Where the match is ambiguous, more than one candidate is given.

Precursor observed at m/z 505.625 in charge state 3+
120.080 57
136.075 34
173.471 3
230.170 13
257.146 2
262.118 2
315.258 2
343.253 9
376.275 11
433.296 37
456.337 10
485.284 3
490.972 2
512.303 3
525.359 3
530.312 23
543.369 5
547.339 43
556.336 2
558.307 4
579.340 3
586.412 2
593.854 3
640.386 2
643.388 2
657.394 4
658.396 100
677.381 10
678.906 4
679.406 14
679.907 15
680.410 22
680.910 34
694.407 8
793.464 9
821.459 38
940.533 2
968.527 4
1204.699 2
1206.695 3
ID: [+229.1629]-LISDYFNGK[+229.1629] 0.99
Chemical formula: C65[13C]8H113N13[15N]2O19 | Explained intensity: 77% | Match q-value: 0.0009 | Source protein: Heat shock protein 70-like protein (CTHT_0007430, G0RYP6) | Position in protein: 347-355 | Organism: Chaetomium thermophilum | Precursor neutral mass: 1513.853 Da | Order not shown by the fragments: none
Peak labels:
| m/z | ion |
|---|---|
| 376.275 | y1 |
| 433.296 | y2 |
| 547.339 | y3 |
| 694.407 | y4 |
| 343.253 | b1 |
| 456.337 | b2 |
| 543.369 | b3 |
| 658.396 | b4 |
| 821.459 | b5 |
| 968.527 | b6 |
| 530.312 | y3-17 |
| 677.381 | y4-17 |
| 525.359 | b3-18 |
| 640.386 | b4-18 |
| 315.258 | a1 |
| 793.464 | a5 |
| 940.533 | a6 |
| 262.118 | internal-FN |
| 120.080 | imm F |
| 136.075 | imm Y |
| 230.170 | intact tag |

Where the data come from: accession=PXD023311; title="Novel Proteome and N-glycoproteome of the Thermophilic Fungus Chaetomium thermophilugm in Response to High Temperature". The sample was taken from Thermochaetoides thermophila. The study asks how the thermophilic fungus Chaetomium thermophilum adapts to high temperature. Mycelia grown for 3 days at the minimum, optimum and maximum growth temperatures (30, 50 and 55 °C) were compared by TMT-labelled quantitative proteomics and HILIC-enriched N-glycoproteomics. Sample conditions: strain: CGMCC 3.17990; material: mycelium; medium: CCM medium; time: 3 days growth; temperature: 30, 50 and 55 °C mixed in one TMT set; fraction: 17. The digestion used trypsin. Instrument used: Q Exactive Plus. Fragmentation used: HCD.